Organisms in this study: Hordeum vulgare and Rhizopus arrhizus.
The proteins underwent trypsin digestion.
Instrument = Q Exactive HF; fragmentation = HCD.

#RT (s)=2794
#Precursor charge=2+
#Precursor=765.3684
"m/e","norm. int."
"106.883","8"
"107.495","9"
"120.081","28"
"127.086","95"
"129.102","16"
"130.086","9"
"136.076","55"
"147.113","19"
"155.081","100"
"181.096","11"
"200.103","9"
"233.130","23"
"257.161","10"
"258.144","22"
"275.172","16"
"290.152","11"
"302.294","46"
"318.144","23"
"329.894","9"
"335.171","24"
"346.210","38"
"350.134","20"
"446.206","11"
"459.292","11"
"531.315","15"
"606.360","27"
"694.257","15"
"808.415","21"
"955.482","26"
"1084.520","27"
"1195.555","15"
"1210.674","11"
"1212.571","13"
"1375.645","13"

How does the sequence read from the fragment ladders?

The precursor ion (m/z 765.3684, charge 2+) has a neutral mass of 1528.722 Da.

y ladder, starting at 19.018 for water plus a proton, read from the C-terminus:
y1 147.113: +128.095 = K
y2 275.172: +128.059 = Q
y3 346.210: +71.038 = A
y4 459.292: +113.082 = L/I
y5 606.360: +147.068 = F
y7 808.415: +202.055 = maybe D + S; order not shown
y8 955.482: +147.067 = F
y9 1084.520: +129.038 = E
y10 1212.571: +128.051 = Q
y11 1375.645: +163.074 = Y
From the last y ion to the whole peptide (MH+): 154.08 = maybe G + P; order not shown

b series, reading in from the N-terminus, initial value a proton (1.007):
b2 155.081: +154.074 = maybe G + P; order not shown
b3 318.144: +163.063 = Y
b4 446.206: +128.062 = Q

What the steps support is [gap 154.074]YQEF[gap 202.055]FLAQK; they leave the rest open. Any L could be I.

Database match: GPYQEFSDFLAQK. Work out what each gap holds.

154.074: GP, 154.074 by calculation
202.055: SD, 202.059 by calculation
Peptide mass: 1528.720 Da (calculated).

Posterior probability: 99%
Annotation: 147.113 = y1+ +K | 275.172 = y2+ +Q | 346.210 = y3+ +A | 459.292 = y4+ +L | 606.360 = y5+ +F | 808.415 = y7+ +SD | 955.482 = y8+ +F | 1084.520 = y9+ +E | 1212.571 = y10+ +Q | 1375.645 = y11+ +Y | 155.081 = b2+ +GP | 318.144 = b3+ +Y | 446.206 = b4+ +Q | 129.102 = y1-H2O+ | 130.086 = y1-NH3+ | 257.161 = y2-H2O+ | 258.144 = y2-NH3+ | 1195.555 = y10-NH3+ | 127.086 = a2+ | 290.152 = a3+ | 200.103 = int. AQ | 350.134 = int. FSD | 120.081 = imm(F) | 136.076 = imm(Y)